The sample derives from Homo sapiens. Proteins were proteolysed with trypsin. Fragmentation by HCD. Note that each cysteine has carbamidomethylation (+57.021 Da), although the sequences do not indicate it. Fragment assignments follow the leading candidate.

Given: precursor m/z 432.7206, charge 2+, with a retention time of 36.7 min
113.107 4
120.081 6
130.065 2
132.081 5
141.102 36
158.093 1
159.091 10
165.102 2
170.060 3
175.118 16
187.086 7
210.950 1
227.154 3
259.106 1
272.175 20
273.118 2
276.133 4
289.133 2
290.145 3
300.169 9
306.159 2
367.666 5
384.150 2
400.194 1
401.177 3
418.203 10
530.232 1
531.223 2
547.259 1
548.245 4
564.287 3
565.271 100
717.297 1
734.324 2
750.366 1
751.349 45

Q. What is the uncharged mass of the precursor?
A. 863.427 Da, where the mass equals 2 times (m/z − 1.00728).

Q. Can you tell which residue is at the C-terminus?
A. R, that is, arginine.

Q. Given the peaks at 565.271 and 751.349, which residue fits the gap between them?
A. The spacing of 186.078 matches tryptophan (W), whose residue mass is 186.079.

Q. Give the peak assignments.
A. y1 175.118, y2 290.145, y3 418.203, y4 565.271, y5 751.349, b2 300.169, y1-NH3 158.093, y2-NH3 273.118, y3-H2O 400.194, y3-NH3 401.177, y4-H2O 547.259, y4-NH3 548.245, y5-NH3 734.324, y5-NH3^2+ 367.666, a2 272.175, internal-FQ 276.133, Imm-F 120.081, Imm-W 159.091

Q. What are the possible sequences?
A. IWFQN[Deamidated]R (0.98)

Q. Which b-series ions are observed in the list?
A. b2.